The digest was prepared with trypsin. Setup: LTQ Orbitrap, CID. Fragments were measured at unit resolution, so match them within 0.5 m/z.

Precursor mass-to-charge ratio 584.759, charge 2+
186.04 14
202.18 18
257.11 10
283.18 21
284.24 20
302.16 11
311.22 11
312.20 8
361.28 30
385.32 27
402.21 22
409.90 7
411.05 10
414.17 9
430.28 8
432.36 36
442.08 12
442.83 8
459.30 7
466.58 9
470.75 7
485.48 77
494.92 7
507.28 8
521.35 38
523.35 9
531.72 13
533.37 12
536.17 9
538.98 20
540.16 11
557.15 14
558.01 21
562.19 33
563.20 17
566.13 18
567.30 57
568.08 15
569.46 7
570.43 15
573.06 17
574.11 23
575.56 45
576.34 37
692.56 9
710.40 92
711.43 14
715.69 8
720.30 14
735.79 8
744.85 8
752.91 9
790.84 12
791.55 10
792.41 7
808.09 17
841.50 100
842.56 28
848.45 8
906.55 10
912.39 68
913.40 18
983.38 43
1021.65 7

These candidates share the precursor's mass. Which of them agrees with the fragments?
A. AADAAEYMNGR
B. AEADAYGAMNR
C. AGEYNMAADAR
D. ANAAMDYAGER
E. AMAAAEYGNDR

Candidate D. b and y ions matched to peaks: 2 for A, 1 for B, 3 for C, 11 for D and 2 for E.

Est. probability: 99%
Fragment matches:
- y(3)+ +GER, 361.28
- y(4)+ +A, 432.36
- y(6)+ +DY, 710.40
- y(7)+ +M, 841.50
- y(8)+ +A, 912.39
- y(9)+ +A, 983.38
- b(2)+ +AN, 186.04
- b(3)+ +A, 257.11
- b(5)+ +AM, 459.30
- b(6)+ +D, 574.11
- b(4)-NH3+, 311.22
- b(7)-NH3+, 720.30
- b(9)-NH3+, 848.45
- parent-H2O++, 575.56
- y(6)+ 13C, 711.43
- y(7)+ 13C, 842.56
- y(8)+ 13C, 913.40